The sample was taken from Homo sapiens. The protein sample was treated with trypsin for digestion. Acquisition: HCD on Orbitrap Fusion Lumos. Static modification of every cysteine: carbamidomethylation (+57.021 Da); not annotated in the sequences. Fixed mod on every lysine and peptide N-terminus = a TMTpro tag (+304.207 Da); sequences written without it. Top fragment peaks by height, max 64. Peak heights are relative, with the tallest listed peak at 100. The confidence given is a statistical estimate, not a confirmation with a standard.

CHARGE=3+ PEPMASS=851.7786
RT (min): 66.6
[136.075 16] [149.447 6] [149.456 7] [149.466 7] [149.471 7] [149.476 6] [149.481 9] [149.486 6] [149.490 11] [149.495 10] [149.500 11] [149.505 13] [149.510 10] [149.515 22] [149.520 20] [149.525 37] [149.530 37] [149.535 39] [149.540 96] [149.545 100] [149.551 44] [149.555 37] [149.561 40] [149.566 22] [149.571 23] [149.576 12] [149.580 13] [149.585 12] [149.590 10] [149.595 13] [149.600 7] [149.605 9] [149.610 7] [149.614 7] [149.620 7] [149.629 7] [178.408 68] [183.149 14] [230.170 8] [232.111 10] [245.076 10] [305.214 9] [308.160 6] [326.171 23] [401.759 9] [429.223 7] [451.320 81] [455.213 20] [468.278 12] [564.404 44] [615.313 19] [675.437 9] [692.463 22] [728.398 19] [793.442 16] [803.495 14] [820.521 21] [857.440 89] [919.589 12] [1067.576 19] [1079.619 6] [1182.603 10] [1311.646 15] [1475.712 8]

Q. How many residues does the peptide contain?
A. Residues: 15.

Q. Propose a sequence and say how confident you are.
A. YM[+15.9949]IEPIDEYCVQQLK
ID confidence: 0.99

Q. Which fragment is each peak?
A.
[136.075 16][imm Y] [149.447 6][unassigned] [149.456 7][unassigned] [149.466 7][unassigned] [149.471 7][unassigned] [149.476 6][unassigned] [149.481 9][unassigned] [149.486 6][unassigned] [149.490 11][unassigned] [149.495 10][unassigned] [149.500 11][unassigned] [149.505 13][unassigned] [149.510 10][unassigned] [149.515 22][unassigned] [149.520 20][unassigned] [149.525 37][unassigned] [149.530 37][unassigned] [149.535 39][unassigned] [149.540 96][unassigned] [149.545 100][unassigned] [149.551 44][unassigned] [149.555 37][unassigned] [149.561 40][unassigned] [149.566 22][unassigned] [149.571 23][unassigned] [149.576 12][unassigned] [149.580 13][unassigned] [149.585 12][unassigned] [149.590 10][unassigned] [149.595 13][unassigned] [149.600 7][unassigned] [149.605 9][unassigned] [149.610 7][unassigned] [149.614 7][unassigned] [149.620 7][unassigned] [149.629 7][unassigned] [178.408 68][unassigned] [183.149 14][unassigned] [230.170 8][unassigned] [232.111 10][unassigned] [245.076 10][unassigned] [305.214 9][tag ion] [308.160 6][unassigned] [326.171 23][int. PID] [401.759 9][unassigned] [429.223 7][unassigned] [451.320 81][y1] [455.213 20][int. EPID] [468.278 12][b1] [564.404 44][y2] [615.313 19][b2] [675.437 9][y3-NH3] [692.463 22][y3] [728.398 19][b3] [793.442 16][b4-CH4SO] [803.495 14][y4-NH3] [820.521 21][y4] [857.440 89][b4] [919.589 12][y5] [1067.576 19][b6] [1079.619 6][y6] [1182.603 10][b7] [1311.646 15][b8] [1475.712 8][unassigned]

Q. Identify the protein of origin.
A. Heat shock protein HSP 90-alpha (HSP90AA1, P07900), residues 520 to 534.

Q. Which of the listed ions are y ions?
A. y1, y2, y3, y4, y5 and y6.